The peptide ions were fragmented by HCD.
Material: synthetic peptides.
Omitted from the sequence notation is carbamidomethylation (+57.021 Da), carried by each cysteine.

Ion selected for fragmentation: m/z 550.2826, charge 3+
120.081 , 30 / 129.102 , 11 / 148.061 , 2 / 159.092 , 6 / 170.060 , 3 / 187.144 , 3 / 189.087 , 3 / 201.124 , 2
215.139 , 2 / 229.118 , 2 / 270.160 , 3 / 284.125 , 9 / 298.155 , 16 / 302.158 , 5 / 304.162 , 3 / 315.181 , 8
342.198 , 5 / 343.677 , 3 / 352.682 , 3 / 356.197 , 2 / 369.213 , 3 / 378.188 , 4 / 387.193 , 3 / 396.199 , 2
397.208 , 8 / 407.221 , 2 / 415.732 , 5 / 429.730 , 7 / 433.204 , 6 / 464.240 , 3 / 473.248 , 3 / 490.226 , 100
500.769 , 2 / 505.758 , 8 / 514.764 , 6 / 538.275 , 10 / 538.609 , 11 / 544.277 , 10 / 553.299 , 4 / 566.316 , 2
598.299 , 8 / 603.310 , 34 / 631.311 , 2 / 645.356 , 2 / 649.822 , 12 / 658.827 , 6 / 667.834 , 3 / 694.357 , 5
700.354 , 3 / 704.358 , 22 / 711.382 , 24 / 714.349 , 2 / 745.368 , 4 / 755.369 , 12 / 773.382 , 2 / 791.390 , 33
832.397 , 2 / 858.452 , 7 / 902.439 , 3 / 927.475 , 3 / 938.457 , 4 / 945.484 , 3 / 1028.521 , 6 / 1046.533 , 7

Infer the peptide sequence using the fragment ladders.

The precursor m/z of 550.2826 at charge 3+ translates to a neutral mass of 1647.826 Da.

From the C-terminus, the y series, with water plus one proton (19.018) as its origin:
y1 148.061: +129.043 = E
y2 304.162: +156.101 = R
y3 433.204: +129.042 = E
y4 490.226: +57.022 = G
y5 603.310: +113.084 = L/I
y6 704.358: +101.048 = T
y7 791.390: +87.032 = S
y8 938.457: +147.067 = F
Gap between the last y ion and the whole peptide (MH+): 710.38 = an open gap

b ladder as read from the N-terminus, with a proton (1.007) as the base:
b2 315.181: +314.174 = possibly K + W (order not shown)
b ion 598.299: +283.118 = possibly P + W (order not shown)
b ion 711.382: +113.083 = L/I
b ion 858.452: +147.070 = F
b ion 945.484: +87.032 = S
b ion 1046.533: +101.049 = T

These singly charged ions give only part of the sequence: <314.174><283.118>LFSTLGERE. Mass does not tell L from I, so L stands for either.

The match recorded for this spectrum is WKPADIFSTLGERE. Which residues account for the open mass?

WK weighs 314.174, for the gap of 314.174.
PAD weighs 283.117, for the gap of 283.118.
The peptide's calculated mass is 1647.826 Da.

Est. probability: 99%
Assignments: immonium F 120.081, y1 148.061, immonium W 159.092, internal TL-28 187.144, internal ST 189.087, internal DI-28 201.124, internal TL 215.139, internal DI 229.118, internal PAD 284.125, b2-17 298.155, y5(2+) 302.158, y2 304.162, b2 315.181, y6-18(2+) 343.677, y6(2+) 352.682, b6(2+) 356.197, y7-18(2+) 387.193, y7(2+) 396.199, internal PADI 397.208, b7(2+) 429.730, y3 433.204, b8-18(2+) 464.240, b8(2+) 473.248, y4 490.226, b9-18(2+) 514.764, prec-18(3+) 544.277, b5 598.299, y5 603.310, internal PADIFS 631.311, y12-18(2+) 658.827, y12(2+) 667.834, b6-17 694.357, y6 704.358, b6 711.382, y7-18 773.382, y7 791.390, b7 858.452, b8-18 927.475, y8 938.457, b8 945.484, b9-18 1028.521, b9 1046.533